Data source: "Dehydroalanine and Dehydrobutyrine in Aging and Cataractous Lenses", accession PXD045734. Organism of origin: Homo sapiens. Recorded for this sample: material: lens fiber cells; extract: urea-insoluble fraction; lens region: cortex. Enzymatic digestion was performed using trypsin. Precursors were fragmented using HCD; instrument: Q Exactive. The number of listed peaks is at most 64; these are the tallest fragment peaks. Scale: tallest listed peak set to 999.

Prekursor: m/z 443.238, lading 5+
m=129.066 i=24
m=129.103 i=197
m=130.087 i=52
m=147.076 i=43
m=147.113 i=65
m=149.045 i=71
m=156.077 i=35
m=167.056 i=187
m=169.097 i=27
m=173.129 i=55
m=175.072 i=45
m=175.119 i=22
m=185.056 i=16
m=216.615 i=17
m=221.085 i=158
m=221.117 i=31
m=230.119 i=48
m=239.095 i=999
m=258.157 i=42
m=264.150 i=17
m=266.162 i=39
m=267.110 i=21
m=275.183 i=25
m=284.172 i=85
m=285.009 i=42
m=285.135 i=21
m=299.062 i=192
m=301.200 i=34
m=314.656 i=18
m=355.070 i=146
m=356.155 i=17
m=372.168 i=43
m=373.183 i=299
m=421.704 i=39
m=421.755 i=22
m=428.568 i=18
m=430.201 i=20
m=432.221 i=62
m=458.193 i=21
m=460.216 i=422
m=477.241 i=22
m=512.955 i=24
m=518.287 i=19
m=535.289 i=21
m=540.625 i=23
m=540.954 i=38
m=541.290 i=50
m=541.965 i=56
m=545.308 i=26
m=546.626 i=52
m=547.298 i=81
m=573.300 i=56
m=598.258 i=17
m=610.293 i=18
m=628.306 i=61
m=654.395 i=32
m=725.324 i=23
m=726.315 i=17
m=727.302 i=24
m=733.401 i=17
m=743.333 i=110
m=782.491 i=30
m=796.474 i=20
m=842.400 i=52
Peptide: RTDSLSSLRP[Oxidation]IKVDSQEHK
Match confidence: 0.35
Explained peaks: 147.11 (y1 +K), 284.17 (y2 +H), 628.31 (y5 +SQE), 314.66 (y5 2+), 743.33 (y6 +D), 372.17 (y6 2+), 842.40 (y7 +V), 421.70 (y7 2+), 518.29 (y13 3+), 547.30 (y14 3+ +S), 258.16 (b2 +RT), 373.18 (b3 +D), 460.22 (b4 +S), 573.30 (b5 +L), 129.10 (y1-H2O), 130.09 (y1-NH3), 266.16 (y2-H2O), 610.29 (y5-H2O), 725.32 (y6-H2O), 477.24 (y8-NH3 2+), 356.16 (b3-NH3), 432.22 (a4), 545.31 (a5)